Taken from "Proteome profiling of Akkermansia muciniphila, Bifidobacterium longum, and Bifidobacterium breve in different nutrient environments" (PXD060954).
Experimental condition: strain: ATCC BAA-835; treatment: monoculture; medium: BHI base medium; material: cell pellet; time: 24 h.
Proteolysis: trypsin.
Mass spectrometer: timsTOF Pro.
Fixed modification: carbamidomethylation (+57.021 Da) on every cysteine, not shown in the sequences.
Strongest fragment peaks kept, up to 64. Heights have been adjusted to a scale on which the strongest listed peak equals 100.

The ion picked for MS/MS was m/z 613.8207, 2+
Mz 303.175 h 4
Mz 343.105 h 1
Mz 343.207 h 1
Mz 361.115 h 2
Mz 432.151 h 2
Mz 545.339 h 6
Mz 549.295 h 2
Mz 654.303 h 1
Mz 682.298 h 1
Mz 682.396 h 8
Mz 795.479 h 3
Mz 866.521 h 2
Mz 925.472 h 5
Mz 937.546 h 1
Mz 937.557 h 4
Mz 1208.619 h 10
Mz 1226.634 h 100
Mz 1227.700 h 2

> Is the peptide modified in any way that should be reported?
No, nothing to report.

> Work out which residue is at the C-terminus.
R, arginine.

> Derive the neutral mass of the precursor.
A neutral mass of 1225.627 Da follows from (m/z − 1.00728) × 2.

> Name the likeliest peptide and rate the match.
  ECAALHGLTVR, near certain

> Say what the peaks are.
| m/z | ion |
|---|---|
| 343.105 | b3-H2O |
| 361.115 | b3 |
| 432.151 | b4 |
| 545.339 | y5 |
| 549.295 | y10(2+) |
| 654.303 | a6 |
| 682.298 | b6 |
| 682.396 | y6 |
| 795.479 | y7 |
| 866.521 | y8 |
| 937.557 | y9 |